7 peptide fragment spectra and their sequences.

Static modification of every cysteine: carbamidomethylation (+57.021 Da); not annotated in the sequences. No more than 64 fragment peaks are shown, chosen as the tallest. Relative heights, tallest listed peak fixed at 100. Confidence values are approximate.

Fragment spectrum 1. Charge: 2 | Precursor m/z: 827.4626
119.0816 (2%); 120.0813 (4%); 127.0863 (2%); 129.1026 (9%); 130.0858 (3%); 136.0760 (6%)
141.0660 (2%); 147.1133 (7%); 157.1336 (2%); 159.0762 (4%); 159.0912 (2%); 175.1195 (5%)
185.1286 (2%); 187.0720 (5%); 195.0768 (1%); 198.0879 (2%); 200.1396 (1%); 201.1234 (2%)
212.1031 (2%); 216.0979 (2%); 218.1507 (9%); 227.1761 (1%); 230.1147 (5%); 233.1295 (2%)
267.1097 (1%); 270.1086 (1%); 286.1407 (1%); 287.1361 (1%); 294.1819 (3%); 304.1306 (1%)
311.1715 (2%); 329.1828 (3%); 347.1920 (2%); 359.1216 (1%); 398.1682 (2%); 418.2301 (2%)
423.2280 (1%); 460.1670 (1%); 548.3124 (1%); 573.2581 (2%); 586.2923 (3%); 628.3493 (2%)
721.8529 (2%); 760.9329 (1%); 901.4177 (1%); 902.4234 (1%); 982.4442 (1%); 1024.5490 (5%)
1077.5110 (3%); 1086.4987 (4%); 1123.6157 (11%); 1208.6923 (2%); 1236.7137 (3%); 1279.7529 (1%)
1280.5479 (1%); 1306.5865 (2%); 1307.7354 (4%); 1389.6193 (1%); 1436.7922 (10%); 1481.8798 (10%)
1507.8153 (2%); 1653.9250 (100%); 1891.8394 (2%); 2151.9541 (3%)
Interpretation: GDLVSRPIGEVLAEAK
Chance of being right: 99%
Neutral mass: 1652.911 Da
Interpreted peaks: 129.10 y_1-18; 130.09 y_1-17; 147.11 y_1; 200.14 y_2-18; 201.12 y_2-17; 218.15 y_2; 286.14 b_3; 329.18 y_3-18; 347.19 y_3; 418.23 y_4; 628.35 b_6; 1024.55 b_10; 1123.62 b_11; 1236.71 b_12; 1307.74 b_13; 1436.79 b_14; 1481.88 y_14; 1507.82 b_15; 1653.93 precursor

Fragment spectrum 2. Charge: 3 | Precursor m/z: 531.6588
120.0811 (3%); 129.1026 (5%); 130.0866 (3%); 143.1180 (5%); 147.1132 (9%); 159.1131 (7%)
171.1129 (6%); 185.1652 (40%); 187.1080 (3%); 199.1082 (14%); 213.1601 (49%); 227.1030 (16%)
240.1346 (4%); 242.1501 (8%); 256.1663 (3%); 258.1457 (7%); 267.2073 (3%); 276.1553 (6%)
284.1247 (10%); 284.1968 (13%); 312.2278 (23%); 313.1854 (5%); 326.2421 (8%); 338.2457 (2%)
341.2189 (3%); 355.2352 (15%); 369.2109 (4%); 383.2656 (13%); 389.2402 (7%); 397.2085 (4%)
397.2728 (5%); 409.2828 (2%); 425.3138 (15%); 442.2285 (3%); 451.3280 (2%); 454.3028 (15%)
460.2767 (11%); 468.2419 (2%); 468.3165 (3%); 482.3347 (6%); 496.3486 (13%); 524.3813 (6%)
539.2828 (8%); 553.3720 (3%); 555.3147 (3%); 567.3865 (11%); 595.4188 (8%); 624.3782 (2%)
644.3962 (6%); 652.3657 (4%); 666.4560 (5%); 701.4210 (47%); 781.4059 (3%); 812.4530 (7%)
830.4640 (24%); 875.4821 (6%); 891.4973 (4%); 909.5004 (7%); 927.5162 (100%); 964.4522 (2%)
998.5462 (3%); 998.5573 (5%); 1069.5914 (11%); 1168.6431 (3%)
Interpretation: VLVLVAAPEGIAALEK
Chance of being right: 99%
Neutral mass: 1591.955 Da
Interpreted peaks: 129.10 y_1-18; 130.09 y_1-17; 143.12 int(VA-28); 147.11 y_1; 171.11 int(VA); 185.17 a_2; 199.11 int(PE-28); 213.16 b_2; 227.10 int(PE); 240.13 int(AAP); 242.15 int(VAA); 256.17 int(IAA); 258.15 y_2-18; 276.16 y_2; 284.12 int(PEG); 284.20 int(LVA); 312.23 b_3; 313.19 int(GIAA); 326.24 int(LVL); 355.24 int(LVAA); 383.27 int(VLVA); 389.24 y_3; 397.21 int(PEGI); 425.31 b_4; 460.28 y_4; 524.38 b_5; 539.28 int(PEGIAA); 595.42 b_6; 644.40 y_6; 666.46 b_7; 701.42 y_7; 812.45 y_8-18; 830.46 y_8; 909.50 y_9-18; 927.52 y_9; 998.55 y_10; 1069.59 y_11

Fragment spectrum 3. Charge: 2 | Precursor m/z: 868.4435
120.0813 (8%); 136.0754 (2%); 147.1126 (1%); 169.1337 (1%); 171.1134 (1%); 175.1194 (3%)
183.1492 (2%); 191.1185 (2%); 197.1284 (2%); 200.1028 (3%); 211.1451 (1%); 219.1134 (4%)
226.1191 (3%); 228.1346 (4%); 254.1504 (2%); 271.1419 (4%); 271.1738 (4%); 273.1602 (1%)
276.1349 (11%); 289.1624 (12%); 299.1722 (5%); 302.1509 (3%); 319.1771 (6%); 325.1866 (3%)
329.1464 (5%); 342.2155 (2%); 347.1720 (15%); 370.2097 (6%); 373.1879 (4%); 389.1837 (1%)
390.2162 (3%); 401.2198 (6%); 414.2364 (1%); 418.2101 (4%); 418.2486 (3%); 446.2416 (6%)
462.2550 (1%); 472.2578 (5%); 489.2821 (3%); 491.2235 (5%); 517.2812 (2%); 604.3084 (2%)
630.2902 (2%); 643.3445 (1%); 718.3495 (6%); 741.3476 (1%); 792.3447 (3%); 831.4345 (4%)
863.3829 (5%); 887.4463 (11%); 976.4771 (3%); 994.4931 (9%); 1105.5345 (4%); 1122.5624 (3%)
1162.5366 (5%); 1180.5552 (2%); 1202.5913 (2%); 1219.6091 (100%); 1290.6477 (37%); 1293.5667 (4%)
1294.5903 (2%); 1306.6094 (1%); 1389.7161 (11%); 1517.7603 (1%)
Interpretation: FAGAVAPQYLDISNGGR
Chance of being right: 99%
Neutral mass: 1734.872 Da
Interpreted peaks: 120.08 imm(F); 136.08 imm(Y); 171.11 int(AV); 175.12 y_1; 191.12 a_2; 200.10 int(AGA); 219.11 b_2; 226.12 int(PQ); 228.13 int(GAV); 276.13 b_3; 289.16 y_3; 299.17 int(AGAV); 319.18 a_4; 347.17 b_4; 389.18 int(PQY); 418.25 a_5; 446.24 b_5; 489.28 a_6; 517.28 b_6; 718.35 y_7; 831.43 y_8; 887.45 b_9-18; 994.49 y_9; 1105.53 y_10-17; 1122.56 y_10; 1202.59 y_11-17; 1219.61 y_11; 1290.65 y_12; 1389.72 y_13

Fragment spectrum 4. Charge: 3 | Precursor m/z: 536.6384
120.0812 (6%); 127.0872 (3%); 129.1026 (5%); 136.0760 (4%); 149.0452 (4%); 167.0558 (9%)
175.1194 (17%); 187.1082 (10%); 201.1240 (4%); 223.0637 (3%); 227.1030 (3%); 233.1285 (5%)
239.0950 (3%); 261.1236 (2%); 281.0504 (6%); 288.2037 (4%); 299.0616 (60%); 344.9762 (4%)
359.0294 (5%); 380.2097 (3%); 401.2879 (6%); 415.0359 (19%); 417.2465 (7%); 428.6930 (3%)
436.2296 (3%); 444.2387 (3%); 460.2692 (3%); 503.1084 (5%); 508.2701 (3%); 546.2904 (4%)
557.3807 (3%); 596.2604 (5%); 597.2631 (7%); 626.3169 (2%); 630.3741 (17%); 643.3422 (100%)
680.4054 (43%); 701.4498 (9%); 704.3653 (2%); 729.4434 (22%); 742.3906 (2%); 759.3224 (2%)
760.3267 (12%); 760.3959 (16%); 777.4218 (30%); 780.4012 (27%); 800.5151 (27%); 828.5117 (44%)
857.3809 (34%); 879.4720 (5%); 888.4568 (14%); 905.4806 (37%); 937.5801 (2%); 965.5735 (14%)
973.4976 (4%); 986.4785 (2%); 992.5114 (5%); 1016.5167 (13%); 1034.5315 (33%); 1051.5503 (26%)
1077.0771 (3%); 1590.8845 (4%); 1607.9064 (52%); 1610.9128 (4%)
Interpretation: RVGFIGVVHPELER
Chance of being right: 99%
Neutral mass: 1606.893 Da
Interpreted peaks: 120.08 imm(F); 175.12 y_1; 417.25 y_3; 460.27 b_4; 546.29 y_4; 626.32 y_5-17; 630.37 b_6; 643.34 y_5; 701.45 a_7; 729.44 b_7; 780.40 y_6; 800.52 a_8; 828.51 b_8; 879.47 y_7; 937.58 a_9; 965.57 b_9; 1607.91 precursor

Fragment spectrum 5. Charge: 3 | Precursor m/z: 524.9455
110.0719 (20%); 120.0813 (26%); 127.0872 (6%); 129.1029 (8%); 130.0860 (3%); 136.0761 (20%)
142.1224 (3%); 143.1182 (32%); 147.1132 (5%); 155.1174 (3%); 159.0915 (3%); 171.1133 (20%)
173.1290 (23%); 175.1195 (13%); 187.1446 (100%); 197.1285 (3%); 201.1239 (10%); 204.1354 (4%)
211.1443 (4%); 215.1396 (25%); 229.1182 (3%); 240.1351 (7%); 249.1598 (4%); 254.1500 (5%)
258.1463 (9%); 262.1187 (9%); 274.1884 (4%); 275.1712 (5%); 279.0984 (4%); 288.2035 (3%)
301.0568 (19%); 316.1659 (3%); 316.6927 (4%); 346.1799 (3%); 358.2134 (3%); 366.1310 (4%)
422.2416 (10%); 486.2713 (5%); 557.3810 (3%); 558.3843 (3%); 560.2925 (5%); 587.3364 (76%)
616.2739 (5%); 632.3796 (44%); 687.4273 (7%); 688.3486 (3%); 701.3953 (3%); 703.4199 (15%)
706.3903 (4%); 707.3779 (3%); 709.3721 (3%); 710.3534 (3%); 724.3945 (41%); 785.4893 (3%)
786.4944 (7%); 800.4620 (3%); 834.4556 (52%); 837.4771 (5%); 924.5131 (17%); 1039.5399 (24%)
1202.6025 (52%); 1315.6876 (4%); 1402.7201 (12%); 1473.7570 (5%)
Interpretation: VASIYDSLHPAMLR
Chance of being right: 99%
Neutral mass: 1571.815 Da
Interpreted peaks: 110.07 imm(H); 136.08 imm(Y); 143.12 a_2; 171.11 b_2; 173.13 int(SI-28); 175.12 y_1; 201.12 int(SI); 240.14 b_3-18; 258.15 b_3; 279.10 int(YD); 288.20 y_2; 366.13 int(YDS); 587.34 y_5; 724.39 y_6; 837.48 y_7; 924.51 y_8; 1039.54 y_9; 1202.60 y_10; 1315.69 y_11; 1402.72 y_12; 1473.76 y_13

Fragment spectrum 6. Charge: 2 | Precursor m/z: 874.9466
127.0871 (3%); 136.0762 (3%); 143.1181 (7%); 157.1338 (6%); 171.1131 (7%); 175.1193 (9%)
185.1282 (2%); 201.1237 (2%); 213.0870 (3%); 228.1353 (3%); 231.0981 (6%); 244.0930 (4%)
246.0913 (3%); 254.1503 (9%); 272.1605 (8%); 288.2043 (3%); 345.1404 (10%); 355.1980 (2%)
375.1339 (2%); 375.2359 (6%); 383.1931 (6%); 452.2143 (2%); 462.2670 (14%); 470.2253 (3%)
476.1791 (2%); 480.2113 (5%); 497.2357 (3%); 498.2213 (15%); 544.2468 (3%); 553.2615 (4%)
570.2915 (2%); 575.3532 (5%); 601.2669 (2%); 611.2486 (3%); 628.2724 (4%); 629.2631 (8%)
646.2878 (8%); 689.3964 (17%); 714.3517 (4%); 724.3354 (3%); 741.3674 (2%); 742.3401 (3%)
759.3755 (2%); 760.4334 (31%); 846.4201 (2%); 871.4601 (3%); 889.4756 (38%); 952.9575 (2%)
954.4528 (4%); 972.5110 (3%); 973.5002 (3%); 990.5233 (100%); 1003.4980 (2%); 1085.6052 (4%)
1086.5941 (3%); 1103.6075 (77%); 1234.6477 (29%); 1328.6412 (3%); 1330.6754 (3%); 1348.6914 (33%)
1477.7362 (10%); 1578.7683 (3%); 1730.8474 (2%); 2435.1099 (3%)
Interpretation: GLTENMLTEANLSSLR
Chance of being right: 99%
Neutral mass: 1747.879 Da
Interpreted peaks: 143.12 a_2; 171.11 b_2; 175.12 y_1; 201.12 int(LS); 213.09 int(TE-18); 228.14 int(NL); 231.10 int(TE); 244.09 int(EN); 246.09 int(NM); 254.15 b_3-18; 272.16 b_3; 288.20 y_2; 345.14 int(TEN); 375.13 int(ENM); 375.24 y_3; 383.19 b_4-18; 462.27 y_4; 476.18 int(TENM); 497.24 b_5-18; 498.22 b_5-17; 575.35 y_5; 628.27 b_6-18; 629.26 b_6-17; 646.29 b_6; 689.40 y_6; 741.37 b_7-18; 742.34 b_7-17; 759.38 b_7; 760.43 y_7; 871.46 y_8-18; 889.48 y_8; 972.51 y_9-18; 973.50 y_9-17; 990.52 y_9; 1085.61 y_10-18; 1103.61 y_10; 1234.65 y_11; 1330.68 y_12-18; 1348.69 y_12; 1477.74 y_13; 1578.77 y_14

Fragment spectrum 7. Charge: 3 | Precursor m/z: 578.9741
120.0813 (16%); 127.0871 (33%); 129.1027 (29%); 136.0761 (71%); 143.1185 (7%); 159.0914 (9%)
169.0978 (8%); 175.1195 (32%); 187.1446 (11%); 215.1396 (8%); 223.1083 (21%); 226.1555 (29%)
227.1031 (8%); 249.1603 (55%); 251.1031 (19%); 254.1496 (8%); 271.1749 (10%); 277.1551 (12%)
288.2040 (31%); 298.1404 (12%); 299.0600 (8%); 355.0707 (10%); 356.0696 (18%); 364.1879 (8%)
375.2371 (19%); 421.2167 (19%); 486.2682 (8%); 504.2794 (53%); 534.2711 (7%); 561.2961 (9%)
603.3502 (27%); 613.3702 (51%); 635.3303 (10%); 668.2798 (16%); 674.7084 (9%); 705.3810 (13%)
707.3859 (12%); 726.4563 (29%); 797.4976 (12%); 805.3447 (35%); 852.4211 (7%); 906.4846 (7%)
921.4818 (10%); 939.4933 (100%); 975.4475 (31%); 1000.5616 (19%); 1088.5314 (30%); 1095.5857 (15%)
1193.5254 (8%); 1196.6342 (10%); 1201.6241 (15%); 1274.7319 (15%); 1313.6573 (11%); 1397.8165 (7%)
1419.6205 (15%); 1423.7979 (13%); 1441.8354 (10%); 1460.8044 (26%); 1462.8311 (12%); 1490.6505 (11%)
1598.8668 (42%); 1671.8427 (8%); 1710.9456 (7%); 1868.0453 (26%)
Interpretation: YISYLGVPHADITTGK
Chance of being right: 90%
Neutral mass: 1733.900 Da
Interpreted peaks: 129.10 y_1-18; 136.08 imm(Y); 249.16 a_2; 254.15 int(GVP); 277.16 b_2; 364.19 b_3; 534.27 int(PHADI); 705.38 y_7; 921.48 y_9-18; 939.49 y_9; 1095.59 y_11

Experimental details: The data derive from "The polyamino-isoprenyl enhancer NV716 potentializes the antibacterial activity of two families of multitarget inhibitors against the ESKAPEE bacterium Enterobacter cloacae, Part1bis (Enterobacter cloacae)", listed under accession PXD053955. In terms of species, the sample is from Enterobacter cloacae. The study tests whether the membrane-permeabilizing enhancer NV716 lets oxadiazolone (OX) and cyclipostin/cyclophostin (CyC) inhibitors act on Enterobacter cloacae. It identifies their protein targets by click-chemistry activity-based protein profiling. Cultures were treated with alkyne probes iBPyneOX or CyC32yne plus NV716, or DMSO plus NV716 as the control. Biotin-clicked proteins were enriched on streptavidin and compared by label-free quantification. Proteolytic enzyme: trypsin. The data come from Q Exactive Plus. Fragments with a clear isotope pattern were recalculated as singly charged ions.